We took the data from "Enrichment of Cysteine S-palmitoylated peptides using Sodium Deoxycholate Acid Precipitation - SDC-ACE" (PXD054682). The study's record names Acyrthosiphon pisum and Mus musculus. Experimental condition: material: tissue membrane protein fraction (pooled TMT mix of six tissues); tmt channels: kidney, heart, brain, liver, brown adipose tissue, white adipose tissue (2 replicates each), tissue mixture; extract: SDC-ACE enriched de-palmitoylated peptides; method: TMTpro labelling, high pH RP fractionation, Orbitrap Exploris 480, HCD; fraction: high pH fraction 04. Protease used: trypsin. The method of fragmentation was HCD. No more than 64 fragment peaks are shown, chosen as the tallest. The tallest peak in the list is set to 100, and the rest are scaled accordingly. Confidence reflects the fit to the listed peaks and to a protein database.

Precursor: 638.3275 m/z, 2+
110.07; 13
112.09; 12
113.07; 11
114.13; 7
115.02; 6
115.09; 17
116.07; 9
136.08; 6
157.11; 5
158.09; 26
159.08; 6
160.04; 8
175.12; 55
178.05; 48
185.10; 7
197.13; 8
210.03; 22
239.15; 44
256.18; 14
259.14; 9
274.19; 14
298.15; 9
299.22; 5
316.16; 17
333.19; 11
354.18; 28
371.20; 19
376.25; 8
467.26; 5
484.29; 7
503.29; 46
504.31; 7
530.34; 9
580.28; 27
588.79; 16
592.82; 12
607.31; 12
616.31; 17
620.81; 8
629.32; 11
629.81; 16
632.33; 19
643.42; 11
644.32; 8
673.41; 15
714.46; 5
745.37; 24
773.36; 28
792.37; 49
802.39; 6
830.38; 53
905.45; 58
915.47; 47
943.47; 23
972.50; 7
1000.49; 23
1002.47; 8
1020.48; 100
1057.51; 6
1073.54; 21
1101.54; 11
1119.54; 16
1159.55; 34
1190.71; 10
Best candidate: VRDLC[Carbamidomethyl]EGIGTR - confident
Formula: C51H90N18O18S; Theoretical neutral mass: 1274.6401 Da; Explained intensity: 73%; Cleavages seen: 10 of 10
Labelled peaks:
ion	m/z
y1	175.12
y3	333.19
y5	503.29
y6	632.33
y7	792.37
y8	905.45
y9	1020.48
y10^2	588.79
b2	256.18
b3	371.20
b4	484.29
b5	644.32
b6	773.36
b7	830.38
b8	943.47
b9	1000.49
b10	1101.54
y1-H2O	157.11
y1-NH3	158.09
y2-NH3	259.14
y3-NH3	316.16
y9-H2O	1002.47
y10-NH3	1159.55
y10-NH3^2	580.28
b2-NH3	239.15
b3-NH3	354.18
b4-NH3	467.26
a6	745.37
a7	802.39
a8	915.47
a9	972.50
a10	1073.54
precursor-H2O^2	629.32
precursor-NH3^2	629.81
GT internal	159.08
immonium R-NH3	112.09